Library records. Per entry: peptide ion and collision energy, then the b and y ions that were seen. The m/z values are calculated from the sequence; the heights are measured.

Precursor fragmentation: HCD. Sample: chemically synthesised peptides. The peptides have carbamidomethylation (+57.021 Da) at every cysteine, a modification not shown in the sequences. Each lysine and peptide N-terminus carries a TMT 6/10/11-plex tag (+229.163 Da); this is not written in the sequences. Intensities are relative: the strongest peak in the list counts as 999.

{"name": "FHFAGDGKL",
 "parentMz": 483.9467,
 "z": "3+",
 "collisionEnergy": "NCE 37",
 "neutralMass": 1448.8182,
 "Mz": [132.102,257.652,331.187,366.705,377.239,395.216,452.729,489.360,514.298,546.381,661.408,718.430,789.467,936.535],
 "rel_int": [20,290,140,50,330,30,40,40,999,270,90,310,160,20],
 "label": ["y1","b2^2","b3^2","b4^2","b1","b5^2","b6^2","y2","b2","y3","y4","y5","y6","y7"]}

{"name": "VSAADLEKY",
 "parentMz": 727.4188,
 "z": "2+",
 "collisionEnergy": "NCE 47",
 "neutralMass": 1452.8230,
 "Mz": [329.239,416.271,487.308,539.339,558.345,668.382,673.372,781.466,786.456,896.493,915.498,1125.599],
 "rel_int": [430,430,330,190,180,110,999,120,130,30,120,40],
 "label": ["b1","b2","b3","y2","b4","y3","b5","y4","b6","y5","b7","y8"]}

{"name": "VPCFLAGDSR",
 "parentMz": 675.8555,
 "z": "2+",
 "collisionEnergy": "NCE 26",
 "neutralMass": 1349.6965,
 "Mz": [175.119,262.151,329.239,434.199,505.237,511.740,586.322,618.321,733.390,765.389,846.474,917.512,925.420,1022.472,1089.560,1176.592],
 "rel_int": [100,999,919,20,30,110,20,20,40,20,50,40,20,919,599,50],
 "label": ["y1","y2","b1","y4","y5","y9^2","b3","y6","b4","y7","b5","b6","y8","y9","b8","b9"]}

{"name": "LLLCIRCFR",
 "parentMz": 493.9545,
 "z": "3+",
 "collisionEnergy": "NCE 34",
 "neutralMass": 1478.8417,
 "Mz": [175.119,241.613,319.663,322.187,343.254,376.205,456.221,456.338,482.218,499.823,512.763,569.305,569.422,579.838,653.372,729.453,842.537],
 "rel_int": [310,20,30,110,300,130,40,999,390,260,130,350,739,210,290,320,20],
 "label": ["y1","y3^2","y4^2","y2","b1","y5^2","y6^2","b2","y3","b6^2","y7^2","y8^2","b3","b7^2","b8^2","b4","b5"]}

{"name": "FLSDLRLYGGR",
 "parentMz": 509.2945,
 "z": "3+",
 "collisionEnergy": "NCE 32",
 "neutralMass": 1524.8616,
 "Mz": [175.119,289.162,377.239,417.751,452.225,481.287,490.323,565.309,577.355,676.382,692.382],
 "rel_int": [20,20,30,999,30,10,20,50,10,20,420],
 "label": ["y1","y3","b1","y7^2","y4","b6^2","b2","y5","b3","b10^2","b4"]}

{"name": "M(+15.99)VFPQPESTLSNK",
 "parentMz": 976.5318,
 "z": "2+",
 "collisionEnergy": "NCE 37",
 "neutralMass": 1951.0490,
 "Mz": [376.276,377.206,476.274,490.319,552.809,577.351,623.342,665.364,690.435,720.395,738.898,791.482,848.454,878.514,1007.557,1104.610,1232.668,1329.721,1476.790,1575.858],
 "rel_int": [467,675,454,376,65,688,337,13,298,13,26,208,91,324,78,999,65,545,104,39],
 "label": ["y1","b1","b2","y2","y8^2","y3","b3","y10^2","y4","b4","y11^2","y5","b5","y6","y7","y8","y9","y10","y11","y12"]}